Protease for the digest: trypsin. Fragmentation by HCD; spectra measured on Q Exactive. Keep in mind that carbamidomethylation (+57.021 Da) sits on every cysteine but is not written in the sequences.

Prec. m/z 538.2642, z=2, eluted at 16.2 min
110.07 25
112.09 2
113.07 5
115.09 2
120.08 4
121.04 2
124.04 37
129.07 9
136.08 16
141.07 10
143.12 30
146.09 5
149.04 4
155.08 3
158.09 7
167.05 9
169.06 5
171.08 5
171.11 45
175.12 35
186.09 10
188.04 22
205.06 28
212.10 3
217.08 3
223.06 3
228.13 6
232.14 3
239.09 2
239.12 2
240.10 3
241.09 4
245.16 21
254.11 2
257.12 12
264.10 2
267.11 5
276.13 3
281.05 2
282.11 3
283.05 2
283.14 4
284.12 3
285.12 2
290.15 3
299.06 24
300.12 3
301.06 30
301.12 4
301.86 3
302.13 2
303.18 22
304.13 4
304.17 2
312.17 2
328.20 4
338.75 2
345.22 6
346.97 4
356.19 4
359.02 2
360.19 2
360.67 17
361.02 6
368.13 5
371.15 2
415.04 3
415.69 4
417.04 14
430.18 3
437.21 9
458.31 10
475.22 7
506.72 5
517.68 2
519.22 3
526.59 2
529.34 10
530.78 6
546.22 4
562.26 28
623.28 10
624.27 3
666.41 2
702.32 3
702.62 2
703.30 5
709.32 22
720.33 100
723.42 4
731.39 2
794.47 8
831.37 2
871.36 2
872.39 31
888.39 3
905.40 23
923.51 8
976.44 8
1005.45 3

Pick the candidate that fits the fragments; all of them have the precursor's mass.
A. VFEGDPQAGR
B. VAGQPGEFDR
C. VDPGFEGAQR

It's B: VAGQPGEFDR. Matched b and y ions: 4 for A, 11 for B and 4 for C.

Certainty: almost certain, 99%
Peaks accounted for: 112.09 -> Imm-R-NH3, 120.08 -> Imm-F, 143.12 -> a2, 158.09 -> y1-NH3, 171.11 -> b2, 175.12 -> y1, 228.13 -> b3, 257.12 -> int. AGQ, 284.12 -> int. PGE, 290.15 -> y2, 328.20 -> a4, 356.19 -> b4, 360.67 -> y6++, 415.69 -> y7-H2O++, 437.21 -> y3, 546.22 -> int. PGEFD, 623.28 -> y5, 702.32 -> y6-H2O, 703.30 -> y6-NH3, 720.33 -> y6, 831.37 -> y7-NH3, 888.39 -> y8-NH3, 905.40 -> y8, 976.44 -> y9